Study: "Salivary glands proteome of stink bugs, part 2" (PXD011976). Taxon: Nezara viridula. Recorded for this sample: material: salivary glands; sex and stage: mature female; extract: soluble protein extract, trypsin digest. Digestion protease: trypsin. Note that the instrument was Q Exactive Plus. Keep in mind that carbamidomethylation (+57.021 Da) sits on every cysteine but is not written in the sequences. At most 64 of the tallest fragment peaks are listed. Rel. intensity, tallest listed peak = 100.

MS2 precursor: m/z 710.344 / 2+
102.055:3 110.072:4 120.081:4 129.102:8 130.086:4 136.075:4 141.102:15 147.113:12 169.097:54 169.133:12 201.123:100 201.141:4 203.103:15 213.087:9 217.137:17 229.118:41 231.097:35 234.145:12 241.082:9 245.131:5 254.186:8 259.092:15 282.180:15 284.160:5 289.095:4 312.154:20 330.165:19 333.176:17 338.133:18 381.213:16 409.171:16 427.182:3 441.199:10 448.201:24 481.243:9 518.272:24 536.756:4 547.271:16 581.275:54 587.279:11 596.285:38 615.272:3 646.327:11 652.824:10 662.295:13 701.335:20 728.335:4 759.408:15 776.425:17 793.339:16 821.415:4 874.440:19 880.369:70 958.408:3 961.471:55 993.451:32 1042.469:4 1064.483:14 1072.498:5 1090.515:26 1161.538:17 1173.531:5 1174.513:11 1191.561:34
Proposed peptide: DLTESDIQHFSK
Conf.: 99%
PTMs: none
Chemical formula: C61H94N16O23
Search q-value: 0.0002
Protein match: Isoleucine--tRNA ligase, cytoplasmic (NEZAVI_LOCUS10695, A0A9P0HGT8)
Location: 920-931
Protein's organism: Nezara viridula
Peak annotations:
- y1, 147.113
- y2, 234.145
- y3, 381.213
- y4, 518.272
- y5, 646.327
- y6, 759.408
- y7, 874.440
- y8, 961.471
- y8 2+, 481.243
- y9, 1090.515
- y10, 1191.561
- y10 2+, 596.285
- y11 2+, 652.824
- b2, 229.118
- b3, 330.165
- y1-H2O, 129.102
- y1-NH3, 130.086
- y9-H2O, 1072.498
- y9-H2O 2+, 536.756
- y10-H2O 2+, 587.279
- b3-H2O, 312.154
- b4-H2O, 441.199
- a2, 201.123
- precursor-H2O 2+, 701.335
- internal TE-CO, 203.103
- internal TE-H2O, 213.087
- internal TE, 231.097
- imm(E), 102.055
- imm(H), 110.072
- imm(F), 120.081